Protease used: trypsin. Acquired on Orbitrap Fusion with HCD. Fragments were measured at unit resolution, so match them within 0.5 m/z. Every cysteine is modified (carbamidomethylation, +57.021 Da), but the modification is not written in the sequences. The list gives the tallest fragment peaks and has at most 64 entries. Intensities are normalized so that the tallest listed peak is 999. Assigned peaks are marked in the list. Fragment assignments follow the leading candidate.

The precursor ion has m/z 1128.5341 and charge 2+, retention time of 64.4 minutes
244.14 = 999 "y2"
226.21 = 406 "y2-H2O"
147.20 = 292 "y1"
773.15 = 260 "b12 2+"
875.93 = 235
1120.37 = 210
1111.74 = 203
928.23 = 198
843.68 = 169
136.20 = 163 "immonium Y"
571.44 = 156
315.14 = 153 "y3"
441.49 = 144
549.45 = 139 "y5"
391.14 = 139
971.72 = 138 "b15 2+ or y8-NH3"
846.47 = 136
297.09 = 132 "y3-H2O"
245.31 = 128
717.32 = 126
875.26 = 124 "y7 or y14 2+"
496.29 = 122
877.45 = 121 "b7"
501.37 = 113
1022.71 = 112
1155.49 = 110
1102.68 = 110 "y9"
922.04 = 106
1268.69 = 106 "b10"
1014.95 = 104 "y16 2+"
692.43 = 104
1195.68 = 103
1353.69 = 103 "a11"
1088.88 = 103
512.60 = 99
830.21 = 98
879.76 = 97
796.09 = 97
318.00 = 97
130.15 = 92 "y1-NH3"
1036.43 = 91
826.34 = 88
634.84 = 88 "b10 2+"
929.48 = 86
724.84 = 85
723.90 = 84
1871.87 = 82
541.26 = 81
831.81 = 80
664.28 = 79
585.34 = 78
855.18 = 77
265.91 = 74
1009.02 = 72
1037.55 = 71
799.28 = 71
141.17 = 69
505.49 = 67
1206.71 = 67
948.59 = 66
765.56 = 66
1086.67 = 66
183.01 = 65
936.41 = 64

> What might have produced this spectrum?
- VEYDRVDYNNIYYYAAPK (prob. 99%)

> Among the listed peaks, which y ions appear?
y1, y2, y3, y5, y9 and y16.